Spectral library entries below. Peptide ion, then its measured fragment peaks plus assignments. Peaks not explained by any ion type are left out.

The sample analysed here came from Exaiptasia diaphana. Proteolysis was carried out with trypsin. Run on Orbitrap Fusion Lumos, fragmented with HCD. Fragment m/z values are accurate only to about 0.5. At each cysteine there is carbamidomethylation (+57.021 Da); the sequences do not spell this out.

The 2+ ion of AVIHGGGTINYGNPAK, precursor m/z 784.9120
110.43[31] (immonium H)
171.37[19] (b2)
256.44[9] (a3)
284.45[7] (b3)
315.43[52] (y3)
393.48[17] (a4)
412.39[8] (y4-NH3)
421.48[21] (b4)
429.49[11] (y4)
478.43[12] (b5)
486.49[20] (y5)
535.42[7] (b6)
643.69[100] (y13++)
649.43[17] (y6)
675.47[11] (b8-H2O)
693.53[10] (b8)
763.52[17] (y7)
806.56[9] (b9)
876.56[7] (y8)
920.60[19] (b10)
921.61[7] (b10 isotope)
1034.71[13] (y10)
1083.65[8] (b11)
1091.67[23] (y11)
1092.66[11] (y11 isotope)
1140.66[10] (b12)
1148.69[78] (y12)
1149.63[37] (y12 isotope)
1254.72[22] (b13)
1255.68[13] (b13 isotope)
1285.73[21] (y13)
1286.74[11] (y13 isotope)
Estimated confidence: 99%

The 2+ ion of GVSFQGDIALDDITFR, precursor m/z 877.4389
120.16[36] (immonium F)
129.15[29] (a2)
157.16[19] (b2)
175.19[16] (y1)
226.16[17] (b3-H2O)
244.15[27] (b3)
363.20[15] (a4)
373.29[37] (b4-H2O)
423.25[14] (y3)
536.40[28] (y4)
651.39[30] (y5)
652.40[11] (y5 isotope)
766.37[25] (y6)
879.50[41] (y7)
880.53[16] (y7 isotope)
950.52[87] (y8)
951.51[34] (y8 isotope)
1063.62[41] (y9)
1064.61[19] (y9 isotope)
1178.63[17] (y10)
1179.68[15] (y10 isotope)
1235.66[100] (y11)
1236.65[50] (y11 isotope)
1346.69[16] (y12-NH3)
1347.73[12] (y12-NH3 isotope)
1363.71[19] (y12)
Estimated confidence: 99%

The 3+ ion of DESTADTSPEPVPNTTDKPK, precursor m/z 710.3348
129.10[36] (y1-H2O)
147.17[15] (y1)
217.14[42] (a2)
227.19[27] (y2-NH3 or b2-H2O)
244.18[22] (y2)
245.14[40] (b2)
314.15[16] (b3-H2O)
332.15[13] (b3)
415.15[15] (b4-H2O)
450.95[46] (y8++)
549.12[17] (y10++)
664.06[34] (b13++)
689.40[14] (y6)
705.57[20] (y13++)
720.39[13] (b7)
804.60[17] (y15-H2O++)
813.72[26] (y15++)
870.68[13] (b17-H2O++)
899.64[14] (y17++)
900.56[100] (y8)
901.57[44] (y8 isotope)
1096.66[51] (y10)
1097.71[31] (y10 isotope)
1322.77[17] (y12)
1323.82[14] (y12 isotope)
Estimated confidence: 99%

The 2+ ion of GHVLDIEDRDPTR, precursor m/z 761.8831
167.12[6] (a2)
175.17[22] (y1)
195.15[30] (b2)
258.14[7] (y2-H2O)
294.20[23] (b3)
355.24[5] (y3-H2O)
356.18[7] (y3-NH3)
373.30[100] (y3)
374.30[13] (y3 isotope)
488.29[8] (y4)
501.47[14] (y8++)
522.32[11] (b5)
627.35[5] (y5-NH3)
635.38[6] (b6)
644.43[12] (y5)
733.52[5] (y12++)
742.36[5] (y6-NH3)
879.59[5] (b8)
984.55[6] (y8-NH3)
1099.55[5] (y9-NH3)
1150.62[76] (b10)
1151.63[40] (b10 isotope)
1212.69[9] (y10-NH3)
Estimated confidence: 99%